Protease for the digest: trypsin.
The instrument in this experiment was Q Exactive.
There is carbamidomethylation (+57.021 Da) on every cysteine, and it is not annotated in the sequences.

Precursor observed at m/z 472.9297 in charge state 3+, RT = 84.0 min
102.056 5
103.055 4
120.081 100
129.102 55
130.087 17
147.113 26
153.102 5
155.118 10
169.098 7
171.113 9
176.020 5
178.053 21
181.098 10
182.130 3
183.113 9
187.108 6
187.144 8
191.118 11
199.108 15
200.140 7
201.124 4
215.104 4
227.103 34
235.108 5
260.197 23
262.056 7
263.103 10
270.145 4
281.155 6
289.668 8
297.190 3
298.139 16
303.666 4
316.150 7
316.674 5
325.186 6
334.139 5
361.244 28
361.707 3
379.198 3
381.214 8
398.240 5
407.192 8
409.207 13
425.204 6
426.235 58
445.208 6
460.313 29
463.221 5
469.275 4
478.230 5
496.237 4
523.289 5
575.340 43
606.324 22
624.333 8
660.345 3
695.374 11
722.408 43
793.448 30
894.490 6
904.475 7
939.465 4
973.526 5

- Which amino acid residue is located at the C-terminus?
  Lysine (K)

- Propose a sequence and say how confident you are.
  KAPEPTAFDVTLK (prob. 99%)

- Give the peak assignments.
  immonium E (102.056); immonium F (120.081); y1-H2O (129.102); y1-NH3 (130.087); y1 (147.113); internal-AP (169.098); internal-PT-CO (171.113); internal-PT-H2O (181.098); b2-H2O (182.130); b2-NH3 (183.113); internal-DV-CO (187.108); internal-PT (199.108); b2 (200.140); internal-VT (201.124); internal-DV (215.104); internal-PE (227.103); internal-FD-CO (235.108); y2 (260.197); internal-FD (263.103); internal-PTA (270.145); b3 (297.190); internal-APE (298.139); b6-H2O^2 (303.666); internal-DVT (316.150); internal-AFD (334.139); y3 (361.244); y6^2 (361.707); a4 (398.240); b4-NH3 (409.207); internal-PEPT (425.204); b4 (426.235); y4 (460.313); internal-FDVT (463.221); internal-PEPTA (496.237); b5 (523.289); y5 (575.340); b6-H2O (606.324); b6 (624.333); b7 (695.374); y6 (722.408); y7 (793.448); y8 (894.490); b9-H2O (939.465); y9-H2O (973.526)

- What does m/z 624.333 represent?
  The m/z 624.333 peak is b6, meaning the first 6 residues (KAPEPT), charge 1+.